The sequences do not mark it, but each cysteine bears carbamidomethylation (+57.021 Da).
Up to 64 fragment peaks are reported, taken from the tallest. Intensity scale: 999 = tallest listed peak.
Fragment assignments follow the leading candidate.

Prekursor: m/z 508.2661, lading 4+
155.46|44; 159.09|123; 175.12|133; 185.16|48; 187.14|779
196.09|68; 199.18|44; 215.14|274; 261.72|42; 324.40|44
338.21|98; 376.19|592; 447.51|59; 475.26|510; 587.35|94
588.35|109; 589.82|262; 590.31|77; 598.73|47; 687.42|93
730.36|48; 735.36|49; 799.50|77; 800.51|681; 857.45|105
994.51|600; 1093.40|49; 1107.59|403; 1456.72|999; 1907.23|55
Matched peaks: 175.12 y1+ +R, 376.19 y3+ +SN, 475.26 y4+ +V, 857.45 b8+, 994.51 b9+ +H, 1107.59 b10+ +L, 589.82 b11++ +A, 1456.72 b13+ +YD
ID: RIASSNLDHLAYDVVSNR
Est. probability: 0.90
Modifications: none
Chemical formula: C86H140N28O29
Backbone bonds with an ion: 8 of 17
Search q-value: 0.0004
From protein: U3 small nucleolar RNA-associated protein 13 C-terminal domain-containing protein (CELE_Y53C12B.1, O18215)

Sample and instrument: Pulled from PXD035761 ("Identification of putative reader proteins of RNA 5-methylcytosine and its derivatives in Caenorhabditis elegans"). Sample origin: Caenorhabditis elegans. Digested with trypsin. The mass spectrometer was Q Exactive. Fragment peaks have been charge-reduced to 1+ wherever their charge could be determined.